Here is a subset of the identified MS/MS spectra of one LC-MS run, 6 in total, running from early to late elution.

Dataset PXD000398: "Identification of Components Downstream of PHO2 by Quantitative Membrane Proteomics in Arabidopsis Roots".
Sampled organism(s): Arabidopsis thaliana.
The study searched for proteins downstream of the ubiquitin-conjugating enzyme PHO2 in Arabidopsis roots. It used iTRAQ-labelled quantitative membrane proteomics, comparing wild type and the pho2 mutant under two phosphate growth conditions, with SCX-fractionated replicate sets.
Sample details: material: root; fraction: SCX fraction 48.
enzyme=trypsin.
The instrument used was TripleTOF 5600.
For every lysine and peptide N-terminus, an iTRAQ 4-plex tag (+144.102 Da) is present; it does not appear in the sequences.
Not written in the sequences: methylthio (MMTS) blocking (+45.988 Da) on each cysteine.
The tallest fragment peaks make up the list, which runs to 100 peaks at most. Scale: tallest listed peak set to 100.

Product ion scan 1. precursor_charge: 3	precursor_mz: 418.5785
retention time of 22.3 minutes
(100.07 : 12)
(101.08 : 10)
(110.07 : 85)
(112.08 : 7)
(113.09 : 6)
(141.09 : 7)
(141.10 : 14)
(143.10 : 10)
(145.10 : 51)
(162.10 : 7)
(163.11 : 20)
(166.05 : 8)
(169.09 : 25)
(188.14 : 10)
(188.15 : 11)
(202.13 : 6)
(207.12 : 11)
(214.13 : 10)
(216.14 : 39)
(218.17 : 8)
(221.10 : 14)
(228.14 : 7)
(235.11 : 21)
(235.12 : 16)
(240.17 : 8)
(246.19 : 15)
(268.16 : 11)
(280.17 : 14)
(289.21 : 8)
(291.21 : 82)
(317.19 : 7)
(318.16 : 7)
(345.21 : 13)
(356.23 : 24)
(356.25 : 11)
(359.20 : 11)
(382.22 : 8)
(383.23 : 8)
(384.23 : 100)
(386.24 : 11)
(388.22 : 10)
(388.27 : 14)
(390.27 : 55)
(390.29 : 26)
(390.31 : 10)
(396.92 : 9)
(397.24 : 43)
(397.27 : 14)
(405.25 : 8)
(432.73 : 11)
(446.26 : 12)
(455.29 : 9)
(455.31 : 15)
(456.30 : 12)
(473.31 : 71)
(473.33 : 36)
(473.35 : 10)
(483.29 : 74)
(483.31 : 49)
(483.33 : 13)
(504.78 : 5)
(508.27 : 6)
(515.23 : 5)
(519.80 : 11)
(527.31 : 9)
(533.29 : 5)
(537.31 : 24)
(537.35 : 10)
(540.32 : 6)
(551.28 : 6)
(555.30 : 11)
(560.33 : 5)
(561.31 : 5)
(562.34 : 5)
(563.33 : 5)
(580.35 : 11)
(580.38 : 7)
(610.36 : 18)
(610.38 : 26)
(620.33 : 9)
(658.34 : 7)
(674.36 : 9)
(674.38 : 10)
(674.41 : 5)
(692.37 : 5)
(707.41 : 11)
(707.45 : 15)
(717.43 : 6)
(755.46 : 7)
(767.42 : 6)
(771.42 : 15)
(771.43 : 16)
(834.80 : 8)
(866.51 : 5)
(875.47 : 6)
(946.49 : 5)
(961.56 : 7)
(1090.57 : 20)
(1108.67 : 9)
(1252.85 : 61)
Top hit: APAVPHM[Oxidation]VK [confident]
Theoretical neutral mass: 1252.7205 Da; Matched intensity: 28%; Neutral mass: 1252.714 Da
Annotation: 188.15 a1 | 216.14 b1 | 291.21 y1 | 356.25 a3 | 359.20 b6^2 | 384.23 b3 | 397.24 parent-64^3 | 432.73 b7^2 | 483.31 b4 | 519.80 y8^2 | 537.31 y3 | 562.34 b5-18 | 580.35 b5 | 610.38 y4-64 | 674.38 y4 | 717.43 b6 | 771.43 y5

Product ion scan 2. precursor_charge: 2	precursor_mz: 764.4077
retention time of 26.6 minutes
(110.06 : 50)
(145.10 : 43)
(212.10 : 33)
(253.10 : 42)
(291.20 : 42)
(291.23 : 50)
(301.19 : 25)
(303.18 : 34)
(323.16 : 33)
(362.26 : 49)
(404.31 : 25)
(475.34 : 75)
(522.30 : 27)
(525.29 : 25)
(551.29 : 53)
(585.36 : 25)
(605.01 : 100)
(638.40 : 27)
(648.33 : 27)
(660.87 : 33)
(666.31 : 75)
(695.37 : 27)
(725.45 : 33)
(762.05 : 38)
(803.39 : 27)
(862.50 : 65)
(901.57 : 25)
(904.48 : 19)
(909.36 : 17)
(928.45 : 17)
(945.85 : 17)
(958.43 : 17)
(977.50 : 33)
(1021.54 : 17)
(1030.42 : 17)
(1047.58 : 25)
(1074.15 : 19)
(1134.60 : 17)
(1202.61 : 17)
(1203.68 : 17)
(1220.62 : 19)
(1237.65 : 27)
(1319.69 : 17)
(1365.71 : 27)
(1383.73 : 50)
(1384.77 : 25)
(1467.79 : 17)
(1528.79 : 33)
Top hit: YSGVDHSYLAK [confident]
Theoretical neutral mass: 1526.7973 Da; Matched intensity: 28%; Neutral mass: 1526.801 Da
Annotation: 362.26 y2 | 475.34 y3 | 551.29 b4 | 638.40 y4 | 666.31 b5 | 803.39 b6 | 862.50 y6 | 977.50 y7 | 1202.61 y10-18 | 1220.62 y10

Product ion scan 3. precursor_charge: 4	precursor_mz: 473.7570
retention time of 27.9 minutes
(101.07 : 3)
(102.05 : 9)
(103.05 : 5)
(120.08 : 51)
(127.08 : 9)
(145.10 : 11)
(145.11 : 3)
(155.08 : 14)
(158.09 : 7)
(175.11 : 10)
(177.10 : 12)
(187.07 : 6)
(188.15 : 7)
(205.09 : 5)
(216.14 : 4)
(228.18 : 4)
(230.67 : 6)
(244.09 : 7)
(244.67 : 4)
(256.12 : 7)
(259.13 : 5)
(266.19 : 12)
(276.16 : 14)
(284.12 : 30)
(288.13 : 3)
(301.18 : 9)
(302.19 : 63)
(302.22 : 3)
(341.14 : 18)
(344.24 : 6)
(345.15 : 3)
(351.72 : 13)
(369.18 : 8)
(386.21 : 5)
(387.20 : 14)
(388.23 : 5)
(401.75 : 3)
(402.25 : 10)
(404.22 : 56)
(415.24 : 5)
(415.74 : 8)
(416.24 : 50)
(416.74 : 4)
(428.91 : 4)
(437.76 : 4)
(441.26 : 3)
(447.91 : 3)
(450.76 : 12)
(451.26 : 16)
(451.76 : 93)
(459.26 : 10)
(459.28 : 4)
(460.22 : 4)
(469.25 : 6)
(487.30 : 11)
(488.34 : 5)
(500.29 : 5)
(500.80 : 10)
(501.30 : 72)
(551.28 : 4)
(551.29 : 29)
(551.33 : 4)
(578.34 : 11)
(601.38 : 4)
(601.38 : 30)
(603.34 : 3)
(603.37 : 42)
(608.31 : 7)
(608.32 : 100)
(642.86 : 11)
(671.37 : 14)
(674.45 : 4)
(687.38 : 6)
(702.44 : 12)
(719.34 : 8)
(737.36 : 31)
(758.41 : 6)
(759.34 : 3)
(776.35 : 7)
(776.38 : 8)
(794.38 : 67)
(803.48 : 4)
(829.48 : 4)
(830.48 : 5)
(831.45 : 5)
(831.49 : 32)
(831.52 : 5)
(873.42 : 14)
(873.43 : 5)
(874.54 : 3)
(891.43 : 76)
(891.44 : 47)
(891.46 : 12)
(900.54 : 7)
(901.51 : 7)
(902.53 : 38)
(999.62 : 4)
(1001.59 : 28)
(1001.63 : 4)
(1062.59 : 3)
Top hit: AKDVEAVPGEGFQTR [confident]
Theoretical neutral mass: 1891.0043 Da; Matched intensity: 63%; Neutral mass: 1890.999 Da
Annotation: 188.15 a1 | 276.16 y2 | 302.19 b3^2 | 351.72 b4^2 | 369.18 y6^2 | 386.21 y3-18 | 387.20 y3-17 | 388.23 internal-KD | 404.22 y3 | 416.24 b5^2 | 451.76 b6^2 | 469.25 parent-18^4 | 487.30 internal-KDV | 488.34 b2 | 501.30 b7^2 | 551.29 y4 | 578.34 b9^2 | 603.37 b3 | 608.32 y5 | 642.86 b10^2 | 671.37 b11^2 | 674.45 a4 | 702.44 b4 | 719.34 y6-18 | 737.36 y6 | 776.38 y7-18 | 794.38 y7 | 803.48 a5 | 831.49 b5 | 873.42 y8-18 | 891.43 y8 | 902.53 b6 | 1001.59 b7

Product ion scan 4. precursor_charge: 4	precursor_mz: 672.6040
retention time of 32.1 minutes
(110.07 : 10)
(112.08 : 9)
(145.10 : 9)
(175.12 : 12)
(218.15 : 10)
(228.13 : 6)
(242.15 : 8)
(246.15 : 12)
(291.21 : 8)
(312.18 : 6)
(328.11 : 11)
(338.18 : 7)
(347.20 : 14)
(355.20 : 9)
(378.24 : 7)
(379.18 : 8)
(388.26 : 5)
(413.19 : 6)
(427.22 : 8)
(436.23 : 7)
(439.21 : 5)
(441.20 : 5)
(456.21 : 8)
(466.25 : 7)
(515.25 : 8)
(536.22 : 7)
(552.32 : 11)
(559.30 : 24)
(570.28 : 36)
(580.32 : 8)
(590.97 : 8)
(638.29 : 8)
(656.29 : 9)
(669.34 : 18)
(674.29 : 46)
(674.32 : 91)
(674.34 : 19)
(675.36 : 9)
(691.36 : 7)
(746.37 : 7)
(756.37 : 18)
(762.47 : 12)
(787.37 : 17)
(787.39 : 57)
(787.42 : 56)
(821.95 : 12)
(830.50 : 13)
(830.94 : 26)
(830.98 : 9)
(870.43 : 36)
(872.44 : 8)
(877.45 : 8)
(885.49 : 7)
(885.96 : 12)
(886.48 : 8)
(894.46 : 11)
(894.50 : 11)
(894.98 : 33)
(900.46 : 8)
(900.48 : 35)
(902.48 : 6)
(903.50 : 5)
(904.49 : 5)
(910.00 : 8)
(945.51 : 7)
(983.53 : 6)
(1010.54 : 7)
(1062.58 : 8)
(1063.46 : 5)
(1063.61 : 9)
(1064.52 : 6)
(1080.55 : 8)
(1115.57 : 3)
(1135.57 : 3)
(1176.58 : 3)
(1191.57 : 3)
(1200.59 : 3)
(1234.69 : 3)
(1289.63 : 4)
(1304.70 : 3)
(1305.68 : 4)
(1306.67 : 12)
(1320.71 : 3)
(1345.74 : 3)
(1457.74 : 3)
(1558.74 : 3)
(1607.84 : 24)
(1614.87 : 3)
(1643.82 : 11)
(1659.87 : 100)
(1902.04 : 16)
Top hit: TTPDDIIQPTRPQPLNSVNSGHR [confident]
Theoretical neutral mass: 2686.3909 Da; Matched intensity: 42%; Neutral mass: 2686.387 Da
Annotation: 110.07 imm. H | 228.13 internal-LN | 312.18 y2 | 439.21 y4-17 | 570.28 y5 | 580.32 internal-PTRPQ | 669.34 y6 | 674.32 b5 | 756.37 y7 | 787.39 b6 | 870.43 y8 | 885.96 y16-17^2 | 894.46 y16^2 | 900.48 b7 | 1010.54 b8-18 | 1080.55 y10 | 1191.57 y11-17 | 1305.68 y12 | 1607.84 b13 | 1659.87 y15

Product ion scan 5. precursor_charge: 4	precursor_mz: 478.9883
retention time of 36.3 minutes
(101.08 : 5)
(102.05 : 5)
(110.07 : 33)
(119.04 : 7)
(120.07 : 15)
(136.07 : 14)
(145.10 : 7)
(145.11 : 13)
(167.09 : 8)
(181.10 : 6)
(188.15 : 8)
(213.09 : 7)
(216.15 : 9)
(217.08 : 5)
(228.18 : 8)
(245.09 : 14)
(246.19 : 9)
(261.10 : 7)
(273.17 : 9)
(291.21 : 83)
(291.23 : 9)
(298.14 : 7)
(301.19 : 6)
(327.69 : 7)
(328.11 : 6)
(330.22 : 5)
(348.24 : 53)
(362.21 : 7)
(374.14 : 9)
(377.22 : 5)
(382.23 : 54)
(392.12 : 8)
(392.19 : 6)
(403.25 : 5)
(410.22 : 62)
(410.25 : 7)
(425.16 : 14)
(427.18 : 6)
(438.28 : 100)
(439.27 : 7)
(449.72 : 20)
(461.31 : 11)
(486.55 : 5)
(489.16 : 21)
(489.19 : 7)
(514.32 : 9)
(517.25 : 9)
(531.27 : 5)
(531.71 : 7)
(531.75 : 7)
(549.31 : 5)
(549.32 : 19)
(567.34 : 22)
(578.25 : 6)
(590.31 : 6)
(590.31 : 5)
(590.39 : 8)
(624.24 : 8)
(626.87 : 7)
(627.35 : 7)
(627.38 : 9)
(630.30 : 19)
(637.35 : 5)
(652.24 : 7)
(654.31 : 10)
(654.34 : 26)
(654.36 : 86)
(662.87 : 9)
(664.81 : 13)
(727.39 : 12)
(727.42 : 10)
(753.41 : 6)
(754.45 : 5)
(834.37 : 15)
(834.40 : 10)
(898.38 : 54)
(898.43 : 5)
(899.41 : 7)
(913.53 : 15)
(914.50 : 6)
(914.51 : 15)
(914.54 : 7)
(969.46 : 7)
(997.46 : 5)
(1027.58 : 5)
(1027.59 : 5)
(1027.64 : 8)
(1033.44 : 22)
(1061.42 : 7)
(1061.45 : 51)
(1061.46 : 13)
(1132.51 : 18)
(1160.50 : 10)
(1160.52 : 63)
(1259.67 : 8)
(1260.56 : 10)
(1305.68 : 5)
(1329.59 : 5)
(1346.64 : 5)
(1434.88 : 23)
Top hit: AGHPM[Oxidation]EDYVVSEFK [confident]
Theoretical neutral mass: 1911.9280 Da; Matched intensity: 48%; Neutral mass: 1911.924 Da
Annotation: 145.11 intact tag | 216.15 b1 | 273.17 b2 | 291.21 y1 | 327.69 y4^2 | 362.21 internal-YVV | 377.22 y5^2 | 382.23 a3 | 392.12 internal-M[Oxidation]ED | 392.19 b6^2 | 410.22 b3 | 438.28 y2 | 549.32 y3-18 | 567.34 y3 | 590.31 b5-64 | 630.30 b10^2 | 654.31 b5 | 654.36 y4 | 664.81 b11-18^2 | 898.38 b7 | 997.46 b8-64 | 1061.45 b8 | 1160.52 b9 | 1346.64 b11

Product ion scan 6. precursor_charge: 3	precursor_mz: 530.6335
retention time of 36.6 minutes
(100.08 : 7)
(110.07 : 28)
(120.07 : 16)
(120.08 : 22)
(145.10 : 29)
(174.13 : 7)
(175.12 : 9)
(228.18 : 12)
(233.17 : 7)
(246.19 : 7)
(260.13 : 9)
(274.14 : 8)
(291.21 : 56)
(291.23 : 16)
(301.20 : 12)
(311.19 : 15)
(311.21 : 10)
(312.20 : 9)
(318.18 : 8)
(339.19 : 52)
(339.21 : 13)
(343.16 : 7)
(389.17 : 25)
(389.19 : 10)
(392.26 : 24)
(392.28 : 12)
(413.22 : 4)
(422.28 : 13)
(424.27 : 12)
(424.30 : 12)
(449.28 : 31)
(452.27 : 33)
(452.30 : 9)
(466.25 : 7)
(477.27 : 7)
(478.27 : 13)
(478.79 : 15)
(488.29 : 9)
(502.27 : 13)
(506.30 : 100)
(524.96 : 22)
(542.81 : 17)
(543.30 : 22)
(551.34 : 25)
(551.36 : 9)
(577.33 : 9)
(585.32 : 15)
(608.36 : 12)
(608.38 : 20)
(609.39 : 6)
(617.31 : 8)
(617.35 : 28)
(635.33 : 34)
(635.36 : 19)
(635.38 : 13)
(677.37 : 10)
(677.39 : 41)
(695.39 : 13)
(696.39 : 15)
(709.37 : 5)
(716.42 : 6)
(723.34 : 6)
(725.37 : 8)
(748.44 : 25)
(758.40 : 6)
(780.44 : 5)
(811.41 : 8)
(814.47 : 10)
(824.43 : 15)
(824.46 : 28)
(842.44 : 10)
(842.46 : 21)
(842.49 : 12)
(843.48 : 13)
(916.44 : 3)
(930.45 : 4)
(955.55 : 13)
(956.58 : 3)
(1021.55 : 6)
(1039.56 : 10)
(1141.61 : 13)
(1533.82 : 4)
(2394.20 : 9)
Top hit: GHLVGSFLEGGTK [confident]
Theoretical neutral mass: 1588.8817 Da; Matched intensity: 51%; Neutral mass: 1588.879 Da
Annotation: 120.08 imm. F | 291.21 y1 | 318.18 y5^2 | 339.19 b2 | 392.26 y2 | 424.27 a3 | 449.28 y3 | 452.27 b3 | 478.27 b8^2 | 488.29 y4-18 | 506.30 y4 | 524.96 parent-17^3 | 542.81 b9^2 | 551.34 b4 | 608.36 b5 | 617.35 y5-18 | 635.36 y5 | 677.39 b6-18 | 695.39 b6 | 748.44 y6 | 814.47 a7 | 824.46 b7-18 | 842.46 b7 | 955.55 b8 | 1021.55 y9-18 | 1039.56 y9 | 1141.61 b10